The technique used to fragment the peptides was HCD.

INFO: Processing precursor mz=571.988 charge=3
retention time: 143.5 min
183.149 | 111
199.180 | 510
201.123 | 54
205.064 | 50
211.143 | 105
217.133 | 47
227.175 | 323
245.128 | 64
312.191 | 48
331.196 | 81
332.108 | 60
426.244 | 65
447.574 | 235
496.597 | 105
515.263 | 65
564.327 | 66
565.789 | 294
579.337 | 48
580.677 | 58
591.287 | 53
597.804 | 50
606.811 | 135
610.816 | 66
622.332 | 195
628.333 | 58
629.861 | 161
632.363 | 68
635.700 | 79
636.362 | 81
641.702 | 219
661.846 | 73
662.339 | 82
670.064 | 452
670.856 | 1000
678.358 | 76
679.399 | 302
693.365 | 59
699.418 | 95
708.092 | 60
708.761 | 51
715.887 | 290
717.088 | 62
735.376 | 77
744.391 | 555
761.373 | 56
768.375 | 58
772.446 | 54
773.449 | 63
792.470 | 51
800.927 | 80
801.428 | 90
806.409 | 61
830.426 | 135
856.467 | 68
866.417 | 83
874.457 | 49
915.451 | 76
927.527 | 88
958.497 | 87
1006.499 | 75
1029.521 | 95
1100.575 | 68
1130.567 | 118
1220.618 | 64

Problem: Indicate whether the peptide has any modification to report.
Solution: None to report.

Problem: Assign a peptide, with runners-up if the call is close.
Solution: LLFPLTAQHENFRK (confidence 0.99)

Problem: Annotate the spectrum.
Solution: {"183.149": "int. PL-CO", "199.180": "a2", "211.143": "int. PL", "217.133": "y3-NH3++", "227.175": "b2", "245.128": "int. FP", "312.191": "int. PLT", "447.574": "y11+++", "496.597": "y12+++", "515.263": "y8++", "564.327": "y4", "565.789": "y9++", "622.332": "y10++", "661.846": "y11-H2O++", "662.339": "y11-NH3++", "670.856": "y11++", "693.365": "y5", "744.391": "y12++", "800.927": "y13++", "801.428": "y13++ isotope", "830.426": "y6", "1029.521": "y8", "1130.567": "y9"}